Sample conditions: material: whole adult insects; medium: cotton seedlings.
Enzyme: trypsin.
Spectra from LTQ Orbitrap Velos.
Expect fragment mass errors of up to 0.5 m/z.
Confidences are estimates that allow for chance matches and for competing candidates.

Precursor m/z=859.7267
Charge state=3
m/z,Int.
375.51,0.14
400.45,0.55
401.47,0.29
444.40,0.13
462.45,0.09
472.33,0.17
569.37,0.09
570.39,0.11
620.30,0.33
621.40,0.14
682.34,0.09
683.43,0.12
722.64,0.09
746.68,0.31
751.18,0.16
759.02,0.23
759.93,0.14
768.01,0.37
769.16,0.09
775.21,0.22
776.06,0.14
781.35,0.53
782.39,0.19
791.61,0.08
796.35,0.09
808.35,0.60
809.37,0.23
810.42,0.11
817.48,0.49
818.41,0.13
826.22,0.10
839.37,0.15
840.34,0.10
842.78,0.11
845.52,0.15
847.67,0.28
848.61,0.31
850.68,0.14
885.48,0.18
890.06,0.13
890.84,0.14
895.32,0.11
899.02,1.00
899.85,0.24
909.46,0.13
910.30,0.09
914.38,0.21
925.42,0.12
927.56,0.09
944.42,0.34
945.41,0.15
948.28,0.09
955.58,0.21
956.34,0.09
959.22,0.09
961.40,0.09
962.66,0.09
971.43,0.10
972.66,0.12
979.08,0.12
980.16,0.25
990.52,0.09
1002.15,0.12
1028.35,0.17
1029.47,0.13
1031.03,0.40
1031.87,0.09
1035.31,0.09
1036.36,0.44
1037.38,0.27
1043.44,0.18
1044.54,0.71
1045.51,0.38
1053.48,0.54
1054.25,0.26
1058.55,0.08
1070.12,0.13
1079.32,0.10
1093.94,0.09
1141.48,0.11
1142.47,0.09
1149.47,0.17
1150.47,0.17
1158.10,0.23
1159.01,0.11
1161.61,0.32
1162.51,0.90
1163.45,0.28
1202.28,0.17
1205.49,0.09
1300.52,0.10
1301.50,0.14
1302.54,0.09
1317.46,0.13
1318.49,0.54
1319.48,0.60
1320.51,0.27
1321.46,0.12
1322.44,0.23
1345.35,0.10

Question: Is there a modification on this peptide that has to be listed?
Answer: Yes (methylthio (MMTS) blocking on C10).

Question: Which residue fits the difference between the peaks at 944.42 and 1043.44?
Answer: Observed difference: 99.02. Matching residue: valine (V). Residue mass: 99.07.

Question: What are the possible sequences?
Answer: LMNIPVIYVC(+45.99)ENNGYGMGTSAER, probability 0.99

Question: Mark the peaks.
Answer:
mz,ion
472.33,b(4)
569.37,b(5)
620.30,y(6)
621.40,y(6) M+1
751.18,y(7)
768.01,y(14)^2+
781.35,b(7)
782.39,b(7) M+1
808.35,y(8)
809.37,y(8) M+1
817.48,y(15)^2+
885.48,b(15)^2+
899.02,y(16)^2+
944.42,b(8)
945.41,b(8) M+1
955.58,y(17)^2+
971.43,y(9)
1028.35,y(10)
1029.47,y(10) M+1
1043.44,b(9)
1053.48,y(19)^2+
1058.55,b(19)^2+
1202.28,b(22)^2+

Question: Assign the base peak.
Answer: m/z: 899.02 | Ion: y(16)^2+ | Description: the last 16 residues (YVCENNGYGMGTSAER), charge 2+

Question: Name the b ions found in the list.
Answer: b4, b5, b7, b8, b9, b15, b19 and b22.